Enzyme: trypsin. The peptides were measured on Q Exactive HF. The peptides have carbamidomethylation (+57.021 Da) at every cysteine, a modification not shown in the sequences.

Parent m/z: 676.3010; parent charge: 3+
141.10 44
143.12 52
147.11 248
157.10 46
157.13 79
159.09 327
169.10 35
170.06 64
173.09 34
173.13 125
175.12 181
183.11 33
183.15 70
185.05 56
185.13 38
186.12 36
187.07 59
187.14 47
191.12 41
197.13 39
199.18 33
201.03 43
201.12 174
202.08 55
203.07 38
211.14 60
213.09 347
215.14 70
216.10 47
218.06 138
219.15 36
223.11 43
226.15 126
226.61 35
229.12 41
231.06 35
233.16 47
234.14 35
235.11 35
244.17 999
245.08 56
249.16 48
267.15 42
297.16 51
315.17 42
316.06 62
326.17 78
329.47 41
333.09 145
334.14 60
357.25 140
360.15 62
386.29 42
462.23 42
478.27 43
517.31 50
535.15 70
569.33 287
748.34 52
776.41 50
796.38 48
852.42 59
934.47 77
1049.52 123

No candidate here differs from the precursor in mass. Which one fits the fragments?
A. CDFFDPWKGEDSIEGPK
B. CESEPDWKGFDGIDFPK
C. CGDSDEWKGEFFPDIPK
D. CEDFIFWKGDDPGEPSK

C, i.e. CGDSDEWKGEFFPDIPK.

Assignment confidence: 99%
Ion assignments: {"y1": 147.11, "y2": 244.17, "y3": 357.25, "y5": 569.33, "y9": 1049.52, "b2": 218.06, "b3": 333.09, "b5": 535.15, "y2-H2O": 226.15, "internal IP-CO": 183.15, "internal DS-H2O": 185.05, "internal KG": 186.12, "internal GE": 187.07, "internal DI-CO": 201.12, "internal DS": 203.07, "internal IP": 211.14, "internal PD": 213.09, "internal DI": 229.12, "internal DE": 245.08, "internal KGE-H2O": 297.16, "internal KGE": 315.17, "internal PDI": 326.17, "internal GEF": 334.14, "internal FPD": 360.15, "imm. W": 159.09}